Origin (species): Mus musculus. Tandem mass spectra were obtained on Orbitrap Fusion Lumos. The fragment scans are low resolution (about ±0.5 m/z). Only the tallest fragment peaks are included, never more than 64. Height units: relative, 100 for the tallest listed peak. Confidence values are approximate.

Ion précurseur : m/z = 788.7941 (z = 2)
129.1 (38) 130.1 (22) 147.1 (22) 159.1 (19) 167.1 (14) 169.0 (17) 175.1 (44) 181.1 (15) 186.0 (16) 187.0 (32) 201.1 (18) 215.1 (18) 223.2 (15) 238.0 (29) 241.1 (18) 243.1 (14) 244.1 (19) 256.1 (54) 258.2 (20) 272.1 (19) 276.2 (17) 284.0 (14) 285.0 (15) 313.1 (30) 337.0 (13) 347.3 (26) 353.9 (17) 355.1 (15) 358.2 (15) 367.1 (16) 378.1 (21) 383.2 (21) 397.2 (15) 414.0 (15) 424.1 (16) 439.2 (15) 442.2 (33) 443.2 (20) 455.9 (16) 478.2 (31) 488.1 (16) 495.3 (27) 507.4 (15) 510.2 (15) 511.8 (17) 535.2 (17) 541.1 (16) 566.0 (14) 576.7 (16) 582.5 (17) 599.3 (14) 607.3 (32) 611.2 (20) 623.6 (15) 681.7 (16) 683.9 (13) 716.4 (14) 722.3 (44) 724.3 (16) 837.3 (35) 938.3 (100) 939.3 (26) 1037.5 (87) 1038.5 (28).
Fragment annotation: 175.1 y1 +R, 276.2 y2 +T, 347.3 y3 +A, 478.2 y4 +M, 607.3 y5 +E, 722.3 y6 +D, 837.3 y7 +D, 938.3 y8 +T, 1037.5 y9 +V, 187.0 b2 +GE, 353.9 b3 +S[Phospho], 258.2 y2-H2O, 169.0 b2-H2O, 256.1 b3-H3PO4, 313.1 b4-H3PO4, 442.2 b5-H3PO4, 541.1 b6-H3PO4, 159.1 a2, 611.2 a6, 939.3 y8 13C, 1038.5 y9 13C
Top hit: GES[Phospho]GEVTDDEMATR
Est. probability: 99%
Not ruled out: none
Calculated monoisotopic mass: 1575.5760 Da
Intensity explained: 49%
Bonds covered: 11 of 13
Organism: Mus musculus
Observed mass: 1575.574 Da